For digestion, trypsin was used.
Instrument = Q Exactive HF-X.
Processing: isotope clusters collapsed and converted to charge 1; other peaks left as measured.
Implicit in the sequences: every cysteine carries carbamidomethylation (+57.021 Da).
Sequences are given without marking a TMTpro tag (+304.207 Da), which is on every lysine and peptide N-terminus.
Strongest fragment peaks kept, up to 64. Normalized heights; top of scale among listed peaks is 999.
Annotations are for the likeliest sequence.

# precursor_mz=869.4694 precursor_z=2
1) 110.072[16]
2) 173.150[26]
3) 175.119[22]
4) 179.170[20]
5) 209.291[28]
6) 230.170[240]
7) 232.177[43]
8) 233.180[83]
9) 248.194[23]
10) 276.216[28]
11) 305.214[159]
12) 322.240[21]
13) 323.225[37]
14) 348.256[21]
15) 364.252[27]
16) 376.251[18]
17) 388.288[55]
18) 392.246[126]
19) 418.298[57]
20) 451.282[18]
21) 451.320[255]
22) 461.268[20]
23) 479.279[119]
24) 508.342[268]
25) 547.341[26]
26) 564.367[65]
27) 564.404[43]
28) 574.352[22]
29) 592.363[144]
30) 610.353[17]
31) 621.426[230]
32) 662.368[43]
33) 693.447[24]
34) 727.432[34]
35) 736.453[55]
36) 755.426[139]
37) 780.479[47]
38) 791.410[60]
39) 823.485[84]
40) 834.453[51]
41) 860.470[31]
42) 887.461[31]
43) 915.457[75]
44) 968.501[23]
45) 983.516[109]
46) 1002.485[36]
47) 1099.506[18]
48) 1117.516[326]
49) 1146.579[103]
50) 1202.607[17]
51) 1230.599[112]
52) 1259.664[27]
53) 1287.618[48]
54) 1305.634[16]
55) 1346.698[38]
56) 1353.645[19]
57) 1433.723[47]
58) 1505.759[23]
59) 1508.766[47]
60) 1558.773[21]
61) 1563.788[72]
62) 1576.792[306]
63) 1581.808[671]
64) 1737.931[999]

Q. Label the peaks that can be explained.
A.
| m/z | ion |
|---|---|
| 451.320 | y1 |
| 508.342 | y2 |
| 621.426 | y3 |
| 736.453 | y4 |
| 823.485 | y5 |
| 983.516 | y6 |
| 1146.579 | y7 |
| 1259.664 | y8 |
| 1346.698 | y9 |
| 392.246 | b1 |
| 479.279 | b2 |
| 592.363 | b3 |
| 755.426 | b4 |
| 915.457 | b5 |
| 1002.485 | b6 |
| 1117.516 | b7 |
| 1230.599 | b8 |
| 1287.618 | b9 |
| 461.268 | b2-H2O |
| 574.352 | b3-H2O |
| 1099.506 | b7-H2O |
| 364.252 | a1 |
| 451.282 | a2 |
| 564.367 | a3 |
| 727.432 | a4 |
| 887.461 | a5 |
| 1202.607 | a8 |
| 860.470 | parent-H2O++ |
| 1737.931 | parent |
| 305.214 | whole tag |

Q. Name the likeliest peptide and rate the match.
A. SSLYCSDIGK 0.99

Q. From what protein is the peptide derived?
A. 2-oxoadipate dehydrogenase complex component E1 (LOC103066009, A0A9F2RA06), residues 339 to 348.